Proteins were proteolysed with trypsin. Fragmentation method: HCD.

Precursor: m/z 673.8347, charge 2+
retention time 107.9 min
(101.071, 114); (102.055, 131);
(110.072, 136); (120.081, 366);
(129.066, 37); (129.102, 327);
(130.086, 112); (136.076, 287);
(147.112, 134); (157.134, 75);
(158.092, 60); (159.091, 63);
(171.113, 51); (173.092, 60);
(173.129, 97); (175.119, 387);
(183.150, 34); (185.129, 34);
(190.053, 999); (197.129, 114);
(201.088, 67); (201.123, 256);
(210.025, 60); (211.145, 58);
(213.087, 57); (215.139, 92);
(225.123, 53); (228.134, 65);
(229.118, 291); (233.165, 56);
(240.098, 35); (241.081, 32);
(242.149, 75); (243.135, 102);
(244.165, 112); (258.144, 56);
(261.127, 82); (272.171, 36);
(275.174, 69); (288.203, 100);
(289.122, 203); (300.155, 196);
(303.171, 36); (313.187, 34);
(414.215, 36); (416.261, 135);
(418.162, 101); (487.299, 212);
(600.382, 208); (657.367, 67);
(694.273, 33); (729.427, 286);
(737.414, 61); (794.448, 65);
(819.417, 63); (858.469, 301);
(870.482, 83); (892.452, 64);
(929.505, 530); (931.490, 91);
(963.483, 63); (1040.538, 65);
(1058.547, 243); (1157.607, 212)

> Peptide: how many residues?
A total of 11 residues.

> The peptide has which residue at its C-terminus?
That is arginine (R).

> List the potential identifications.
(+42.01)-M(+15.99)VEAEELAQLR (high)

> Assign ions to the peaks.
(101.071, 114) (immonium Q); (102.055, 131) (immonium E);
(110.072, 136) (unknown); (120.081, 366) (unknown);
(129.066, 37) (unknown); (129.102, 327) (unknown);
(130.086, 112) (unknown); (136.076, 287) (unknown);
(147.112, 134) (unknown); (157.134, 75) (int. LA-CO);
(158.092, 60) (y1-NH3); (159.091, 63) (unknown);
(171.113, 51) (unknown); (173.092, 60) (int. EA-CO);
(173.129, 97) (unknown); (175.119, 387) (y1);
(183.150, 34) (unknown); (185.129, 34) (int. LA);
(190.053, 999) (b1); (197.129, 114) (unknown);
(201.088, 67) (int. EA); (201.123, 256) (int. VE-CO);
(210.025, 60) (unknown); (211.145, 58) (unknown);
(213.087, 57) (unknown); (215.139, 92) (int. EL-CO);
(225.123, 53) (b2-CH4SO); (228.134, 65) (unknown);
(229.118, 291) (int. VE); (233.165, 56) (unknown);
(240.098, 35) (unknown); (241.081, 32) (unknown);
(242.149, 75) (int. QL); (243.135, 102) (int. EL);
(244.165, 112) (unknown); (258.144, 56) (unknown);
(261.127, 82) (a2); (272.171, 36) (unknown);
(275.174, 69) (unknown); (288.203, 100) (y2);
(289.122, 203) (b2); (300.155, 196) (int. VEA);
(303.171, 36) (unknown); (313.187, 34) (int. LAQ);
(414.215, 36) (unknown); (416.261, 135) (y3);
(418.162, 101) (b3); (487.299, 212) (y4);
(600.382, 208) (y5); (657.367, 67) (unknown);
(694.273, 33) (unknown); (729.427, 286) (y6);
(737.414, 61) (unknown); (794.448, 65) (unknown);
(819.417, 63) (unknown); (858.469, 301) (y7);
(870.482, 83) (unknown); (892.452, 64) (unknown);
(929.505, 530) (y8); (931.490, 91) (unknown);
(963.483, 63) (unknown); (1040.538, 65) (y9-H2O);
(1058.547, 243) (y9); (1157.607, 212) (y10)

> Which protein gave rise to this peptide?
Migration and invasion-inhibitory protein (MIIP, Q5JXC2), residues 1 to 11.

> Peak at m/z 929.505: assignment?
Ion: y8. m/z: 929.505. Corresponds to the last 8 residues (AEELAQLR), charge 1+.

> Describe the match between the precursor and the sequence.
From the calculated m/z, 673.8347, an error of +0.1 ppm follows.

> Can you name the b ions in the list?
b1, b2 and b3.